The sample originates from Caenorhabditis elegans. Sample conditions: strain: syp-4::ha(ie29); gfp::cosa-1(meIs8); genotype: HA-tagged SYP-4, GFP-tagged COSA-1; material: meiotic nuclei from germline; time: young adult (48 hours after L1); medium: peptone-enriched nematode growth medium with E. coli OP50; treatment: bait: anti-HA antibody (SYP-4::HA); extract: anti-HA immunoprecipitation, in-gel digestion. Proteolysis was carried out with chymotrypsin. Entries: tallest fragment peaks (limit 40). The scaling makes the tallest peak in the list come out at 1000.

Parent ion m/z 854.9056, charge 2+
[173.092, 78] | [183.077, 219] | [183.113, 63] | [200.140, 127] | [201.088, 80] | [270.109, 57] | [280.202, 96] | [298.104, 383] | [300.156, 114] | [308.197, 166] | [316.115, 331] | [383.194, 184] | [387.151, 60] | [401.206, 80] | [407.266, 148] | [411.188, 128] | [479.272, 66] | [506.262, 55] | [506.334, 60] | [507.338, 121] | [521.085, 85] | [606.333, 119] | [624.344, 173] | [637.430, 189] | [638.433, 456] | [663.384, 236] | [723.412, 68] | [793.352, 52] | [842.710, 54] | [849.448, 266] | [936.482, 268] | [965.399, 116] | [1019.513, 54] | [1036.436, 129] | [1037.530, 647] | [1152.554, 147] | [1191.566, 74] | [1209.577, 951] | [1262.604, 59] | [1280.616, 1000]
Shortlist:
1) EADIAGDTSGEFRDLL (prob. 0.99)
Chemical formula: C72H113N19O29 | Calculated monoisotopic mass: 1707.7952 Da | Precursor error: +0.9 ppm | Intensity explained: 65% | Bond coverage: 9 of 15 | Taxon: Caenorhabditis elegans | Neutral mass: 1707.797 Da
Ions assigned: a2 at 173.09 | b2-H2O at 183.08 | b2 at 201.09 | b3-H2O at 298.10 | internal-ADI at 300.16 | b3 at 316.12 | b4-H2O at 411.19 | y5 at 663.38 | y7 at 849.45 | y8 at 936.48 | y9-H2O at 1019.51 | y9 at 1037.53 | y10 at 1152.55 | y11-H2O at 1191.57 | y11 at 1209.58 | y12-H2O at 1262.60 | y12 at 1280.62